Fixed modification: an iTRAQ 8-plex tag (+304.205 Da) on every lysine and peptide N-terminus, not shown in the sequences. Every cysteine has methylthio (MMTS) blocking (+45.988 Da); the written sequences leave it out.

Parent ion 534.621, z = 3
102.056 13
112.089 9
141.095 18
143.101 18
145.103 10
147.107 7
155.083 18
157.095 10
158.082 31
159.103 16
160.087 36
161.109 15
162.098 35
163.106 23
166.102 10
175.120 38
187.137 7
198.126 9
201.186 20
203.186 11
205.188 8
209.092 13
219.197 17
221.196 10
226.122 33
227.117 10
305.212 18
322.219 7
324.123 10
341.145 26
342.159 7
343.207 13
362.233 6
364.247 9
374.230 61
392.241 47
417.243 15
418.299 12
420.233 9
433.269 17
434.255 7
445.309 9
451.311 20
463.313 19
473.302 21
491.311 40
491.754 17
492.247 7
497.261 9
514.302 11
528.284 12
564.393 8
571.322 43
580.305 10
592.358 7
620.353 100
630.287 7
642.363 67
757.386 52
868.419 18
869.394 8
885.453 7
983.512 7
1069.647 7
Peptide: SVEPQDAGPLER (0.99)
Chemical formula: C61[13C]7H112N19[15N]O24
Theoretical neutral mass: 1600.8364 Da
Intensity explained: 51%
Organism: Homo sapiens
Assigned peaks: b3 at 620.353; y6 at 642.363; y7 at 757.386; b1 at 392.241; y5 at 571.322; b2 at 491.311; y1 at 175.120; int. PQ at 226.122; int. PQD at 341.145; b2-H2O at 473.302; a2 at 463.313; whole tag at 305.212; int. GP at 155.083; y8-NH3 at 868.419; y9^2 at 491.754; y3 at 417.243; imm E at 102.056; y4 at 514.302; a1 at 364.247; int. PQ-CO at 198.126; a3 at 592.358; y8 at 885.453

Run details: In terms of species, the sample is from Homo sapiens. Sample details: strain: Calu-3; material: cells. The proteins underwent trypsin digestion. Instrument used: TripleTOF 5600.